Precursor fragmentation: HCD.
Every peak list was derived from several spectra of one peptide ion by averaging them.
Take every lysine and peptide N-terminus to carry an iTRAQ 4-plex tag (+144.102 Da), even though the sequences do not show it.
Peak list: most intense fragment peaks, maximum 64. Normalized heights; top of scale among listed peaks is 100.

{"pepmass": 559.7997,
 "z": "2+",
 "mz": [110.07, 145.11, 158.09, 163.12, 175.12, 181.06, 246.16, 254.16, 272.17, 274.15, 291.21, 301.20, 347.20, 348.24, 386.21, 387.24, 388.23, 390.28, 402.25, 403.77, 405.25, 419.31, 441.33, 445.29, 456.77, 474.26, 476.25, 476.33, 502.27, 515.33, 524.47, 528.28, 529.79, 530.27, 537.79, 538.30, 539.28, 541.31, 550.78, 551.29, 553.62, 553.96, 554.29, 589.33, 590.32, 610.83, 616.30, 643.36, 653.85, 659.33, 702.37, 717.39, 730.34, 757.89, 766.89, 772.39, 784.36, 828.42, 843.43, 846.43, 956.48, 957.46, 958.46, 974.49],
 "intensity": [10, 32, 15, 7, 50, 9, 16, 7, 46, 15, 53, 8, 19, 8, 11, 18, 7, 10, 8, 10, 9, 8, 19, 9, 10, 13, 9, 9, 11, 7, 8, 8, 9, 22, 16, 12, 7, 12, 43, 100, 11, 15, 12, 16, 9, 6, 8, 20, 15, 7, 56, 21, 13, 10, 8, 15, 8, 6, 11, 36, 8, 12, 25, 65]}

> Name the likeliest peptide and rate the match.
QEQLETAR
Confidence: 0.99
Runners-up: none in contention

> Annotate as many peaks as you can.
- 145.11: whole tag
- 158.09: y1-NH3
- 175.12: y1
- 246.16: y2
- 347.20: y3
- 476.25: y4
- 502.27: a3
- 530.27: b3
- 551.29: precursor-NH3++
- 589.33: y5
- 590.32: y5 iso1
- 643.36: b4
- 717.39: y6
- 772.39: b5
- 828.42: y7-H2O
- 846.43: y7

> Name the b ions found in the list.
b3, b4 and b5.

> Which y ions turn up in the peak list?
y1, y2, y3, y4, y5, y6 and y7.